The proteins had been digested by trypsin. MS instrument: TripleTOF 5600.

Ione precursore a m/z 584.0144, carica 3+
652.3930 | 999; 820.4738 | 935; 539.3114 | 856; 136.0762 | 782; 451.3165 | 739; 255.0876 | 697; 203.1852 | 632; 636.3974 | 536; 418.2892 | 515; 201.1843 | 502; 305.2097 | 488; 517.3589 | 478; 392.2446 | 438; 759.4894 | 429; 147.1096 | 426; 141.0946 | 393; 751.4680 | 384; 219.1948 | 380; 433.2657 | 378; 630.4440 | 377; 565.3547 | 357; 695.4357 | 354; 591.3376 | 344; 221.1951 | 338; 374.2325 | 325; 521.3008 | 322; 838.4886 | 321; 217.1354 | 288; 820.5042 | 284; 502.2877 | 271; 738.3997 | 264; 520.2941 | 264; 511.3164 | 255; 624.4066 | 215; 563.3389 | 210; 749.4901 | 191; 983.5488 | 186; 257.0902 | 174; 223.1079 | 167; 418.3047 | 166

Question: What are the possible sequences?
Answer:
#1 [+304.2054]-SFLVSYIANK[+304.2054] (99%)

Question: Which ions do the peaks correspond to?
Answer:
| m/z | ion |
|---|---|
| 451.3165 | y1 +K[+304.2054] |
| 565.3547 | y2 +N |
| 636.3974 | y3 +A |
| 749.4901 | y4 +I |
| 392.2446 | b1 +[+304.2054]-S |
| 539.3114 | b2 +F |
| 652.3930 | b3 +L |
| 751.4680 | b4 +V |
| 838.4886 | b5 +S |
| 521.3008 | b2-H2O |
| 820.4738 | b5-H2O |
| 983.5488 | b6-H2O |
| 511.3164 | a2 |
| 624.4066 | a3 |
| 136.0762 | Imm-Y |
| 305.2097 | cleaved tag |

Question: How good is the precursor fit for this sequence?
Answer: Calculated m/z: 584.0168; error: -4.1 ppm.

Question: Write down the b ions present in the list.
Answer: b1, b2, b3, b4 and b5.

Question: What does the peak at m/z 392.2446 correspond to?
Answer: m/z 392.2446 = b1; the first residue (S), charge 1+.

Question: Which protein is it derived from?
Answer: Glutamine--tRNA ligase (Qars1, Q8BML9), residues 70 to 79.